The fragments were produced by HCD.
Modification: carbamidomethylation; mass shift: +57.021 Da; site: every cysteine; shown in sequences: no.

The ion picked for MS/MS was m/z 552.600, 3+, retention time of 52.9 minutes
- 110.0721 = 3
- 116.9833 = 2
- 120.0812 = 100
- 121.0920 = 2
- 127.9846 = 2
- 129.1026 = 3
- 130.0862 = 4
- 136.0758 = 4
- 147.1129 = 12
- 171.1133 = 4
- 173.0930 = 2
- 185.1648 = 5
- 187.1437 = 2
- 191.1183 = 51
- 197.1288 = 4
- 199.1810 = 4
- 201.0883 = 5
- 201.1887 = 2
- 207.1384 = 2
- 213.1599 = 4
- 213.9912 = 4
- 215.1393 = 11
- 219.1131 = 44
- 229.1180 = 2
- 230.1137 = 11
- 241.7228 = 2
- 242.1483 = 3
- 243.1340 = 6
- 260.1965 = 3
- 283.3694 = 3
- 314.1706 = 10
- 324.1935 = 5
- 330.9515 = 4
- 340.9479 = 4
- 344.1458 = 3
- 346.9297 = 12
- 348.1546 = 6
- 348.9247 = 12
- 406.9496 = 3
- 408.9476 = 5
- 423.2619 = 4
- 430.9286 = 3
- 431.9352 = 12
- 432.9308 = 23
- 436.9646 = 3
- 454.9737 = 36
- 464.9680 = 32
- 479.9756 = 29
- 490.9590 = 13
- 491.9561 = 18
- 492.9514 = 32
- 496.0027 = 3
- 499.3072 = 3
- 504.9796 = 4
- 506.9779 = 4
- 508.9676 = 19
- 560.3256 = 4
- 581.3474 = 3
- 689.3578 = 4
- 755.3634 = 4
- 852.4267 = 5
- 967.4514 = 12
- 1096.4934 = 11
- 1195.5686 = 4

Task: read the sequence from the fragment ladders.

Precursor record: m/z 552.600 | charge 3+ | neutral mass 1654.778 Da.

y series read C-terminus first; origin at water plus a proton (19.018):
y1 147.1129: +128.0951 = K
y2 260.1965: +113.0836 = L/I
y3 423.2619: +163.0654 = Y
y4 560.3256: +137.0637 = H
y6 852.4267: +292.1011 = a gap (could be E + Y, in either order)
y 1195.5686: +343.1419 = a gap (residues unknown)
How far from the last y ion to MH+? 460.22 = a gap (residues unknown)

The b series goes from the N-terminus, and its starting value is a proton (1.007):
b2 219.1131: +218.1058 = a gap (could be A + F, in either order)
b3 348.1546: +129.0415 = E
b 689.3578: +341.2032 = a gap (residues unknown)
b 967.4514: +278.0936 = a gap (could be D + Y, or F + M, or M + M(+15.99), in either order)
b 1096.4934: +129.0420 = E

Across the two ladders, b 348.1546 to the complement of y 1195.5686: 113.07 = L/I
Across the two ladders, b 689.3578 to the complement of y 1195.5686: 228.13 = a gap (residues unknown)
Across the two ladders, b 689.3578 to the complement of y 852.4267: 115.01 = D
Across the two ladders, b 967.4514 to the complement of y 852.4267: 163.09 = Y

These steps get as far as (218.1058 Da)EL(228.13 Da)DYEHYLK, leaving the gaps open. I and L are not distinguished.

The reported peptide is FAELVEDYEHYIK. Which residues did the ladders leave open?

218.1058: FA, 218.106 by calculation
228.13: VE, 228.111 by calculation
The peptide's calculated mass is 1654.788 Da.

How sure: 90%
Ions assigned: 110.0721 = imm H; 120.0812 = imm F; 129.1026 = y1-H2O; 130.0862 = y1-NH3; 136.0758 = imm Y; 147.1129 = y1; 173.0930 = AE-CO internal; 185.1648 = LV-CO internal; 191.1183 = a2; 201.0883 = AE internal; 213.1599 = LV internal; 215.1393 = EL-CO internal; 219.1131 = b2; 229.1180 = VE internal; 243.1340 = EL internal; 260.1965 = y2; 314.1706 = AEL internal; 344.1458 = VED internal; 348.1546 = b3; 423.2619 = y3; 560.3256 = y4; 689.3578 = b6; 755.3634 = b12^2; 852.4267 = y6; 967.4514 = b8; 1096.4934 = b9; 1195.5686 = y9